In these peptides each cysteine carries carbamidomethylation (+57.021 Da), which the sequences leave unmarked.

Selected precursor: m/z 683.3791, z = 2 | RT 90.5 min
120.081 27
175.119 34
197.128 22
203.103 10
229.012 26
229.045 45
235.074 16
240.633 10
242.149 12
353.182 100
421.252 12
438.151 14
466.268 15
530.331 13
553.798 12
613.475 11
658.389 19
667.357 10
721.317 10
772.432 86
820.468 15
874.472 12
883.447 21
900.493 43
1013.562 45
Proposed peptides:
1) (-17.03)-QLQLQNQELLR	99%
Error: +1.8 ppm
Bond coverage: 6 of 10
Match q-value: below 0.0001
Organism: Homo sapiens
Observed mass: 1364.744 Da
Order taken from the database: Q1-Q3, E8-L10
Interpreted peaks:
* 353.182 = b3
* 772.432 = y6
* 900.493 = y7
* 175.119 = y1
* 197.128 = a2
* 658.389 = y5
* 466.268 = b4
* 530.331 = y4
* 242.149 = int(LQ)

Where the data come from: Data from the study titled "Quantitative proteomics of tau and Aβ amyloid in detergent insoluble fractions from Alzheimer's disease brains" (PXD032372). organism=Homo sapiens. Cleaved with trypsin. Instrument: Orbitrap Eclipse; fragmentation: HCD.